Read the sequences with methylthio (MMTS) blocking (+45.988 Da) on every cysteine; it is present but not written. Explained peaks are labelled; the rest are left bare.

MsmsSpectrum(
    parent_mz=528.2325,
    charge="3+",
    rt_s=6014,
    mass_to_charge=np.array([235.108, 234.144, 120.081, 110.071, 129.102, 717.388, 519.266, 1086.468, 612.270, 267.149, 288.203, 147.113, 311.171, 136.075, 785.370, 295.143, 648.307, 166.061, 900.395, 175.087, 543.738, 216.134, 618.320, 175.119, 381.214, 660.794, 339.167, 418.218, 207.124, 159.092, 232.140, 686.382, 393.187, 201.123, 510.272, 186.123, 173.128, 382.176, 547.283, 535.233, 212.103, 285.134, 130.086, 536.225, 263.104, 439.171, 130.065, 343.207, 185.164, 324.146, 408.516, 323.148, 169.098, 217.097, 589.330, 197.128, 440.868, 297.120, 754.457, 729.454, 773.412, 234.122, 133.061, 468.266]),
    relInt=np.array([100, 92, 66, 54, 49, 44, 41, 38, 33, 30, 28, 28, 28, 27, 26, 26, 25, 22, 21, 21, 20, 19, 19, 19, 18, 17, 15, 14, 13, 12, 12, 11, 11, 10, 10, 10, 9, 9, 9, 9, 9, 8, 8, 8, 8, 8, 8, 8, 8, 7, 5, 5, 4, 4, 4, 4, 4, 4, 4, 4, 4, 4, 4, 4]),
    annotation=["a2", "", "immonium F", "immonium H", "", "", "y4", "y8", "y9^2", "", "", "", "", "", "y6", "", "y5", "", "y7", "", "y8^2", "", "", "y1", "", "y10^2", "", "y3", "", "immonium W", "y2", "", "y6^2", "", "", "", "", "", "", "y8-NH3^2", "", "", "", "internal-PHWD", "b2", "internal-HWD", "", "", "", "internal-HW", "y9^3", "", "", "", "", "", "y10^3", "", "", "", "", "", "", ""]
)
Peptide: DFPHWDHETWGR (confidence 0.99)
Formula: C73H91N21O20
Precursor mass error: +0.5 ppm
Bond coverage: 10 of 11
From protein: Adenine deaminase (AAH1, P53909)
Organism: Saccharomyces cerevisiae
Stretches of unproven order: D1-F2

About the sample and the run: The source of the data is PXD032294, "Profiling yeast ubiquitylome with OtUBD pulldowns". This one is from Saccharomyces cerevisiae. The sample: material: whole cell lysate, affinity pulldown eluate; medium: YPD; time: mid-exponential phase. Digestion of the proteins employed trypsin. The measurements were made on Q Exactive.